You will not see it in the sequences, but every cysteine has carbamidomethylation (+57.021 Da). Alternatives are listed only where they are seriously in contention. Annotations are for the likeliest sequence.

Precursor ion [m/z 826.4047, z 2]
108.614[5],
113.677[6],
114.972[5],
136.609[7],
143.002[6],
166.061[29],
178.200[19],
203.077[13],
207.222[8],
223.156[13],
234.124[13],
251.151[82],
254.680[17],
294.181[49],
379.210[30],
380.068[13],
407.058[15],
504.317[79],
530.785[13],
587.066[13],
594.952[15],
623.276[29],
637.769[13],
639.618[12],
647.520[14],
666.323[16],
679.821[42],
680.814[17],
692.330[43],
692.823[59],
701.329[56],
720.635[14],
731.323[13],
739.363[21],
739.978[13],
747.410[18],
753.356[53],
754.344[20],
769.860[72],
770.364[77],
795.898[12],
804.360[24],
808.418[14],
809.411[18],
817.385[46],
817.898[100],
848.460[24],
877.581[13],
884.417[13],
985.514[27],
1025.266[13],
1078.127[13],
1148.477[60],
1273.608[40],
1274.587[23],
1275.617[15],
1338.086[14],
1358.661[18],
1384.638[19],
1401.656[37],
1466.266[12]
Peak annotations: y_2+ +FK 294.181, y_4+ +PL 504.317, y_6+ +NE 747.410, y_7+ +T 848.460, y_8+ +H 985.514, y_10+ +CQ 1273.608, y_11+ +Q 1401.656, y_11++ 701.329, y_12++ +H 769.860, b_2+ +IH 251.151, b_3+ +Q 379.210, b_6+ +CQH 804.360, b_9+ +TNE 1148.477, b_10++ +P 623.276, b_11++ +L 679.821, b_12++ +F 753.356, y_11-NH3+ 1384.638, y_11-H2O++ 692.330, y_11-NH3++ 692.823, a_2+ 223.156, parent-H2O++ 817.385, parent-NH3++ 817.898, y_12++ isotope 770.364
Best match: IHQCQHTNEPLFK
ID confidence: 0.99
PTMs: only the fixed ones
Chemical formula: C72H110N22O21S
Monoisotopic mass: 1650.7937 Da
Intensity explained: 67%
Bond coverage: 10 of 12
Residues whose order the peaks leave open: C4-Q5, N8-E9

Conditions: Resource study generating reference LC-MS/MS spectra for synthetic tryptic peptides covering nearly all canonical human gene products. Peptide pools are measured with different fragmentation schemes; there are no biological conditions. Acquired with HCD fragmentation. The peptides are synthetic standards.